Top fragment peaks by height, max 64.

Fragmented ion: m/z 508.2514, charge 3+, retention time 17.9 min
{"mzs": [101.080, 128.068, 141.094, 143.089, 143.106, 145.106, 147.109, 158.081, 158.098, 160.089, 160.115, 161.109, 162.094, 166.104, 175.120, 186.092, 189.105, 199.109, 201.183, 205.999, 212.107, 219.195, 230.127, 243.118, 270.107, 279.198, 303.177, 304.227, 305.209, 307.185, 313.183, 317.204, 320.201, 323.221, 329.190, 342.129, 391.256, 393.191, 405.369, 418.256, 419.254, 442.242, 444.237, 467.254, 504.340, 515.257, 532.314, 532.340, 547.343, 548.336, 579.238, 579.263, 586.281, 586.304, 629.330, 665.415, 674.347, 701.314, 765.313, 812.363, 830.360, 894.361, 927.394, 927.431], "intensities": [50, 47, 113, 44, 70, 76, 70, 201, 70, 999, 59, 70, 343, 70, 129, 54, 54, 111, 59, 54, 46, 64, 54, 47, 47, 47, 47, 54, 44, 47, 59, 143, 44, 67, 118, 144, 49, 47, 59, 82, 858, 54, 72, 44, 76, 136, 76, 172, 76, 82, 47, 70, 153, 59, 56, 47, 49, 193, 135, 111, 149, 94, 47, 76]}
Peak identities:
ion	m/z
y1	175.12
y3-CH4SO	329.19
int. PED	342.13
a1	391.26
y3	393.19
b1	419.25
a2	504.34
y5-CH4SO	515.26
b2	532.34
y5	579.26
y7	765.31
y8-CH4SO	830.36
y8	894.36
Top candidate: (+304.21)-NIPEDAADM(+15.99)AR (secure, 99%)
Mods: an iTRAQ 8-plex tag on the N-terminus and oxidation on M9 | Precursor error: -5.0 ppm | Intensity explained: 31% | Backbone bonds with an ion: 7 of 10 | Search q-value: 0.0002 | Protein match: Bifunctional purine biosynthesis protein ATIC (Atic, Q9CWJ9) | Stretches of unproven order: D5-A6, A7-D8, M9-A10

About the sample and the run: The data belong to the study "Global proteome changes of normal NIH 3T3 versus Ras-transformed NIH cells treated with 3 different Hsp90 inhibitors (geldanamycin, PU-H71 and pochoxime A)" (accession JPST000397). The biological source of the sample is Mus musculus. Recorded for this sample: material: cultured fibroblast cells; time: 24 h treatment; medium: DMEM with 10% fetal bovine serum; mixed in run: normal NIH-3T3 and Ras-transformed NIH-3T3 cells treated with vehicle (DMSO), geldanamycin, PU-H71 or pochoxime A. Peptides were produced with trypsin as the protease. Source instrument: TripleTOF 5600.